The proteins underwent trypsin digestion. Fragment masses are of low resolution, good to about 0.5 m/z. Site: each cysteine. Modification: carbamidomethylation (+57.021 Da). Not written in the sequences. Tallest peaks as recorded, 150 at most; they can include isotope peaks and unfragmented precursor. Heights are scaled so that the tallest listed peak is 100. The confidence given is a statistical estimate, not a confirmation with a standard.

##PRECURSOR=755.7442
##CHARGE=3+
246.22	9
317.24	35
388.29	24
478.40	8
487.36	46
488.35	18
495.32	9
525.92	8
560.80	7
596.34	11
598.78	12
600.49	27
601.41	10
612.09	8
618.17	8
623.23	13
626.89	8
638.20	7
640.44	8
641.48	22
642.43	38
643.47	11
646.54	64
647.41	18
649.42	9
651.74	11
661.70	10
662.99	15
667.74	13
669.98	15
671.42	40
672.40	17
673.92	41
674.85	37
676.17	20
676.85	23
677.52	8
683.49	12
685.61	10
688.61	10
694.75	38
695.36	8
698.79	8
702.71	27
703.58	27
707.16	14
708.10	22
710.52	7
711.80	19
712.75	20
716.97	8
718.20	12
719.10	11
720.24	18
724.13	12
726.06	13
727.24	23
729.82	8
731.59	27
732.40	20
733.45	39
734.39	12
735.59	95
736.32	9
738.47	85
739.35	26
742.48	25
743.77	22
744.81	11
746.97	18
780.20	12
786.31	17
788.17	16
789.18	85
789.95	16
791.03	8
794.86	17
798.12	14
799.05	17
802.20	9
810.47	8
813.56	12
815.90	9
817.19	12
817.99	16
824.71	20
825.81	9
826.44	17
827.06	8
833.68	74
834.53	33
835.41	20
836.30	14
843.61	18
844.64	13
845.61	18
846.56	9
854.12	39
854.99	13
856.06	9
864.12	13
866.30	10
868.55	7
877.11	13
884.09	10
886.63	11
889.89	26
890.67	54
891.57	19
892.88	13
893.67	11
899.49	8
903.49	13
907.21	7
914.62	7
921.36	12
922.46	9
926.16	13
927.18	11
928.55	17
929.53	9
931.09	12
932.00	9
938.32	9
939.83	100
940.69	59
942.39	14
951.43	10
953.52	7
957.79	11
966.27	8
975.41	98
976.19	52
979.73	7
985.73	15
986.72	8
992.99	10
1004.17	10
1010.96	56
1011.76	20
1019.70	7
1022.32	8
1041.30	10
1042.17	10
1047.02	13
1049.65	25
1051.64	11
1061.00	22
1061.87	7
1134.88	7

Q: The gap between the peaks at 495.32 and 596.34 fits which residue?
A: The gap amounts to 101.02; the matching residue is threonine (T) at residue mass 101.05.

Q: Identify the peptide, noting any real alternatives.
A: LNPGLTAQQQSAAAATAALVAAAR - 0.99

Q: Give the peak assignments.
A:
y2 246.22
y3 317.24
y4 388.29
y5 487.36
y6 600.49
y7 671.42
y8 742.48
y9 843.61
y10 914.62
y11 985.73
y22^2+ 1019.70
b5 495.32
b6 596.34
b10 1051.64
b17^2+ 798.12
b18^2+ 833.68
b20^2+ 939.83
b21^2+ 975.41
b22^2+ 1010.96
b17-18^2+ 789.18
b21-18^2+ 966.27
y5 M+1 488.35
y6 M+1 601.41
y7 M+1 672.40
y11 M+1 986.72

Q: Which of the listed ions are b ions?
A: b5, b6, b10, b17, b18, b20, b21 and b22.

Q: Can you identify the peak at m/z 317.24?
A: Assignment for m/z 317.24: y3, i.e. the last 3 residues (AAR), charge 1+.

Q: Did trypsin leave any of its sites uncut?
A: No, none.